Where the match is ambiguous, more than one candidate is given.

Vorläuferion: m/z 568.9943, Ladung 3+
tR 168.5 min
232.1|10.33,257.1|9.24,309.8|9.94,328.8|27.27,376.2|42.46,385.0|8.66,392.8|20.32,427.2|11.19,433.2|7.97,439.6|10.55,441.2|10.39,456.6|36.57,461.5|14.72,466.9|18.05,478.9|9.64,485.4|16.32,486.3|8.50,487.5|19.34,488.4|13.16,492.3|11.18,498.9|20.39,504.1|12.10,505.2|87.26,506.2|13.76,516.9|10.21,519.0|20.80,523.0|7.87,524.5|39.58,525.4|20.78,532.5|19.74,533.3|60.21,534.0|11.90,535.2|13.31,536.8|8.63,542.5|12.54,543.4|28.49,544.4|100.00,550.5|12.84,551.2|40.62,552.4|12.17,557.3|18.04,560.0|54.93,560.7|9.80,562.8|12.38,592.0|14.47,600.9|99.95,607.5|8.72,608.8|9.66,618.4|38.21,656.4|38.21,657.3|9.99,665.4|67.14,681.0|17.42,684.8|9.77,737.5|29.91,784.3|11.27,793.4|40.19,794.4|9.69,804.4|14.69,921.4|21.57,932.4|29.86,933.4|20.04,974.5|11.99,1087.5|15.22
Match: [TMT6plex]-NEFWAPLLEK[TMT6plex]
Certainty: high
Other contenders: none
PTMs: a TMT 6/10/11-plex tag on the N-terminus and a TMT 6/10/11-plex tag on K10; Calculated monoisotopic mass: 1703.9652 Da; Intensity explained: 38%; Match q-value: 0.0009; Neutral mass: 1703.961 Da; Order not shown by the fragments: N1-F3, W4-P6
Matched peaks: y1 (376.2), y2 (505.2), y3 (618.4), y3++ (309.8), y7++ (543.4), b6 (974.5), b7 (1087.5), b7++ (544.4), b8++ (600.9), b9++ (665.4), b6-H2O++ (478.9), b9-H2O++ (656.4), y2 iso1 (506.2)

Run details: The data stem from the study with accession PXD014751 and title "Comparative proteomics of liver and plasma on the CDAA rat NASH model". Sample source (organism): Rattus norvegicus. Recorded for this sample: strain: Han Wistar (RjHan:WI); time: 12 weeks on diet; diet: CDAA and CSAA animals mixed in one TMT plex. Digest: trypsin. Setup: Orbitrap Fusion Lumos, CID. Low-resolution MS/MS; allow 0.5 m/z on fragment masses.